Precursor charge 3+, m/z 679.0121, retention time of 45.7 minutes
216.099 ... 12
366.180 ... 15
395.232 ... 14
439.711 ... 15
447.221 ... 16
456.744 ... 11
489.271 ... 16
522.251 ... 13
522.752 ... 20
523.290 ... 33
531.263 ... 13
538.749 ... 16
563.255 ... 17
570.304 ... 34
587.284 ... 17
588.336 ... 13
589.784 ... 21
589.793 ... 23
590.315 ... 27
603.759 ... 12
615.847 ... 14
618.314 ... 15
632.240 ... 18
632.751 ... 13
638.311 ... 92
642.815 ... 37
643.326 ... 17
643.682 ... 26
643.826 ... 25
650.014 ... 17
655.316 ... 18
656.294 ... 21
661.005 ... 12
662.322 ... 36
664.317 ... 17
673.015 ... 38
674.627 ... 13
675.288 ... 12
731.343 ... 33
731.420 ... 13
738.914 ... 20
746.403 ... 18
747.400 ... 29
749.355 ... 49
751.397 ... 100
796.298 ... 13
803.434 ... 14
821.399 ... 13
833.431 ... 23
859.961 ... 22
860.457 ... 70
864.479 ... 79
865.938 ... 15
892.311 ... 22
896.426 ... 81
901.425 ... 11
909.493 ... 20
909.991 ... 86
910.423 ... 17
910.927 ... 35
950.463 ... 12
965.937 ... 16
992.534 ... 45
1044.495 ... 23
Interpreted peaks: 366.180 [b(6)-H2O++], 395.232 [y(3)+], 439.711 [b(7)-H2O++], 522.251 [b(8)++], 523.290 [y(4)+], 563.255 [b(4)+], 570.304 [y(9)++], 638.311 [y(5)+], 642.815 [b(10)++], 662.322 [b(5)+], 673.015 [p-H2O+++], 731.343 [b(6)-H2O+], 749.355 [b(6)+], 751.397 [y(6)+], 864.479 [y(7)+], 896.426 [b(7)+], 992.534 [y(8)+]
Candidates, best first:
1. RDQYVSFFQLLDQFTK - 99%
Modifications: none; Calculated mass: 2034.0211 Da; Precursor mass error: -3.2 ppm; Share of listed intensity explained: 44%; Measured neutral mass: 2034.014 Da; Residues whose order the peaks leave open: R1-Y4, F14-K16

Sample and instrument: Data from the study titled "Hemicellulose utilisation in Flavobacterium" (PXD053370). Biological source: Flavobacterium sp. F52. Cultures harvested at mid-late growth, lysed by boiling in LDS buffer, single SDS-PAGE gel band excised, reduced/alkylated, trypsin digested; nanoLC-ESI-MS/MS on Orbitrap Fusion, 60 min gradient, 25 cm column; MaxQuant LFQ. Experimental condition: strain: DSM2064 (UW101); material: whole cells; medium: minimal A medium with xyloglucan. Proteolysis: trypsin. Which instrument? Orbitrap Fusion.